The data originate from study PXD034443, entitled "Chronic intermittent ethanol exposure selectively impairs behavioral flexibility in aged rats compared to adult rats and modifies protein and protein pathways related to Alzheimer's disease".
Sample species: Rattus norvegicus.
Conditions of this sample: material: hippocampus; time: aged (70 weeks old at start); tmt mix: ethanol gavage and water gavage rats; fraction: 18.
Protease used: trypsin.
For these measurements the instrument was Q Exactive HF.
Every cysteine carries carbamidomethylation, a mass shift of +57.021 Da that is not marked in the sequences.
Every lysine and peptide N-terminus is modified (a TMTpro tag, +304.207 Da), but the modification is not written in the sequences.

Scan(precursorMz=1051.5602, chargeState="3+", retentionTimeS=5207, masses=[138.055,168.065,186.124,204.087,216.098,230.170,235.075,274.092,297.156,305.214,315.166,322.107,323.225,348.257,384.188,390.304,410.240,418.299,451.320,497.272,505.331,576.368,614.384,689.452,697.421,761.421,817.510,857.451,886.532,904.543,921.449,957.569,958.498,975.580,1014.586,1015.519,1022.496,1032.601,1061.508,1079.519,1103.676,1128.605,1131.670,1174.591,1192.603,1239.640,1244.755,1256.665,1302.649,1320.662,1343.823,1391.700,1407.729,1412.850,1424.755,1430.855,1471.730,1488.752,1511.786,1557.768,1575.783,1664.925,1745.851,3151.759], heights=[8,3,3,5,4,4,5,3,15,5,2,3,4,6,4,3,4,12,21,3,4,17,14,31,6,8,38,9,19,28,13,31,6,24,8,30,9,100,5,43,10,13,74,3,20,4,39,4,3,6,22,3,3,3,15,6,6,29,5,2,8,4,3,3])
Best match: ISALQSAGVIVSM(ox)SPAQLGTCM(ox)YK (99%)
Mods: oxidation on M13 and oxidation on M22
Intensity explained: 95%
Bonds covered: 23 of 23
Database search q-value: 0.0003
Protein's organism: Rattus norvegicus
Neutral mass: 3151.659 Da
Stretches of unproven order: none
Peaks accounted for: internal QS 216.10 | internal SM(ox) 235.08 | internal PAQ 297.16 | intact tag 305.21 | internal SAGV 315.17 | internal SM(ox)S 322.11 | internal SPAQ 384.19 | a1 390.30 | internal PAQL 410.24 | b1 418.30 | y1 451.32 | b2 505.33 | b3 576.37 | y2 614.38 | b4 689.45 | y3-CH4SO 697.42 | y3 761.42 | b5 817.51 | y4-CH4SO 857.45 | b6-H2O 886.53 | b6 904.54 | y4 921.45 | b7-H2O 957.57 | y5-CH4SO 958.50 | b7 975.58 | b8-H2O 1014.59 | y6-CH4SO 1015.52 | y5 1022.50 | b8 1032.60 | y6-H2O 1061.51 | y6 1079.52 | a9 1103.68 | y7-CH4SO 1128.61 | b9 1131.67 | y7-H2O 1174.59 | y7 1192.60 | b10 1244.76 | y8-CH4SO 1256.67 | y8-H2O 1302.65 | y8 1320.66 | b11 1343.82 | y9 1391.70 | b12-H2O 1412.85 | y10-CH4SO 1424.76 | b12 1430.86 | y10-NH3 1471.73 | y10 1488.75 | y11-CH4SO 1511.79 | y11-H2O 1557.77 | y11 1575.78 | b14 1664.93 | y13-CH4SO 1745.85